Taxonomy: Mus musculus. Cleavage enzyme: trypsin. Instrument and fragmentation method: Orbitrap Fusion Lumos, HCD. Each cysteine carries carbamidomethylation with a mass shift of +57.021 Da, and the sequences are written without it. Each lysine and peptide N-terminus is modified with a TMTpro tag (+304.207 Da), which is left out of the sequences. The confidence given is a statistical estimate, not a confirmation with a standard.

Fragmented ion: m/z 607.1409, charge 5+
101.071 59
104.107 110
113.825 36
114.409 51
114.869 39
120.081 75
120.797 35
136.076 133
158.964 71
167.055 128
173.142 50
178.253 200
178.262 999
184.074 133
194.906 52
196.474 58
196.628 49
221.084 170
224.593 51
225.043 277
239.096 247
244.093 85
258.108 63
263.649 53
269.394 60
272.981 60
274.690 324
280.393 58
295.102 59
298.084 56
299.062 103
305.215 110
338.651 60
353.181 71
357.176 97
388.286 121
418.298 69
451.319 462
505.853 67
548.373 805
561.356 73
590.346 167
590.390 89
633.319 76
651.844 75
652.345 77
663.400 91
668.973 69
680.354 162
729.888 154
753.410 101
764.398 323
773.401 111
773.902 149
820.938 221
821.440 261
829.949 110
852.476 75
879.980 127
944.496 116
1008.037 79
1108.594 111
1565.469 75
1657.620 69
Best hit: IGDYVQQHGGVSLVEQLLQDPK - 0.99
Modified residues: only the fixed ones
Calculated mass: 3030.6635 Da
Error: +1.5 ppm
Explained intensity: 51%
Backbone bonds with an ion: 14 of 21
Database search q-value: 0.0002
Taxon: Mus musculus
Observed mass: 3030.668 Da
Stretches of unproven order: G2-D3, H8-G9, V14-Q16, L17-Q19
Fragment assignments: {"y1": 451.319, "y2": 548.373, "y2(2+)": 274.690, "y3": 663.400, "b1": 418.298, "b3": 590.346, "b4": 753.410, "b5": 852.476, "b7": 1108.594, "b9(2+)": 651.844, "b10(2+)": 680.354, "b11(2+)": 729.888, "b12(2+)": 773.401, "b13(2+)": 829.949, "b16(2+)": 1008.037, "b12-H2O(2+)": 764.398, "b13-H2O(2+)": 820.938, "b13-NH3(2+)": 821.440, "int(QD)": 244.093, "int(EQ)": 258.108, "int(VEQ)": 357.176, "imm Q": 101.071, "imm Y": 136.076, "tag ion": 305.215, "b9(2+) M+1": 652.345, "b12(2+) M+1": 773.902}